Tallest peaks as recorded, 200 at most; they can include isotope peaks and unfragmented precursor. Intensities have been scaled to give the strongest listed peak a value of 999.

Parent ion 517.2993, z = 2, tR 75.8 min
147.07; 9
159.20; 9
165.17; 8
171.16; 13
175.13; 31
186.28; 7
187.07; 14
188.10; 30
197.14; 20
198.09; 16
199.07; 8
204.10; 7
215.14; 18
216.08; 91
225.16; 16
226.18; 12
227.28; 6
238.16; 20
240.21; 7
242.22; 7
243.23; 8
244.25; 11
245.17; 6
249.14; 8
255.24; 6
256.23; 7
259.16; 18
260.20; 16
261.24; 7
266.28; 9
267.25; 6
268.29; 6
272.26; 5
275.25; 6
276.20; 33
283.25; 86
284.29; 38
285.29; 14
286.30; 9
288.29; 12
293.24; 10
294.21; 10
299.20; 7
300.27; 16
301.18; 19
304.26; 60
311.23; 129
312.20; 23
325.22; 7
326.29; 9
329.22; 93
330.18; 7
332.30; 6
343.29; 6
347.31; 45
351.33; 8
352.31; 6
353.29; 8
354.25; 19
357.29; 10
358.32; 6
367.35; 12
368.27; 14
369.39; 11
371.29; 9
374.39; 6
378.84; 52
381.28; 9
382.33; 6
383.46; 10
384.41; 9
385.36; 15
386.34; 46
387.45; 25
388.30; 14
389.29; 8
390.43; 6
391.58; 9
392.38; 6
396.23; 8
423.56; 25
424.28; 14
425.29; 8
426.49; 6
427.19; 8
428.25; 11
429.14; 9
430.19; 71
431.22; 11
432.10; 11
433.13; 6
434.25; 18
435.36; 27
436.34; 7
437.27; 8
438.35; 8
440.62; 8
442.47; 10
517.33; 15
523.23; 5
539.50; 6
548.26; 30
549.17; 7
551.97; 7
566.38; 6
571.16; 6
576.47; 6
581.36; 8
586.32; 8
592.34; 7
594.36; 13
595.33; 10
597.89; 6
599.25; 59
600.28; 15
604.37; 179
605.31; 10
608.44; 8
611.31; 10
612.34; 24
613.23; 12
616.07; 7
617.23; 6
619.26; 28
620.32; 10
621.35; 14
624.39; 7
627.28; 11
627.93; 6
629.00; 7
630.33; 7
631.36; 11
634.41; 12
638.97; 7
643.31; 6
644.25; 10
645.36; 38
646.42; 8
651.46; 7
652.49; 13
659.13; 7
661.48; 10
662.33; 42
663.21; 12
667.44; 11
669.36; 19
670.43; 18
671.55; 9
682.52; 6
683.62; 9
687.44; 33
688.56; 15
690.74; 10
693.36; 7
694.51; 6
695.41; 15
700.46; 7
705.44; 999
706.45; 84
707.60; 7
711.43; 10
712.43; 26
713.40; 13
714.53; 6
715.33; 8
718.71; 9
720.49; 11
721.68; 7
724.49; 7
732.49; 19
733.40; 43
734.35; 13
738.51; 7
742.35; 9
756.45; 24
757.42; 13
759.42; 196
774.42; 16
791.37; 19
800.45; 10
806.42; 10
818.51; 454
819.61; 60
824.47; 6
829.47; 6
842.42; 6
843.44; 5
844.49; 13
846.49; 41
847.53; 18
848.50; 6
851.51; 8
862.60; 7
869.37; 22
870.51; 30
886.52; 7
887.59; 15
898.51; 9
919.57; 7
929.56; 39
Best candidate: NTITSIGSLK
Probability correct: 99%
Not ruled out: nothing close
Molecular formula: C44H80N12O16 | Calculated mass: 1032.5815 Da | Mass error: +2.4 ppm | Protein match: Glutamine amidotransferase (B9G79_01210, A0A1Z3N468) | Residues: 43-52 | Species: Bdellovibrio bacteriovorus
Assignments: 188.10 a2, 216.08 b2, 311.23 b3-H2O, 329.22 b3, 347.31 y3, 386.34 y4-H2O, 430.19 b4, 431.22 b4+i, 604.37 y6, 605.31 y6+i, 612.34 b6-H2O, 613.23 b6-H2O+i, 705.44 y7, 706.45 y7+i, 756.45 b8-H2O, 757.42 b8-H2O+i, 818.51 y8, 819.61 y8+i, 870.51 b9-NH3

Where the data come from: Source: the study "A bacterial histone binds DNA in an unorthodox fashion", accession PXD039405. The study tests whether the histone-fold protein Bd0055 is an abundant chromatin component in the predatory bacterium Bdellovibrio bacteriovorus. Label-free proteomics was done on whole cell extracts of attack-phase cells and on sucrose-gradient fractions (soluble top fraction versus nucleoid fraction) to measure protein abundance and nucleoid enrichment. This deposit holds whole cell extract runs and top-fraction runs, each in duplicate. The digest was prepared with trypsin. The spectra were recorded with CID fragmentation. Fragment tolerance: 0.5 m/z.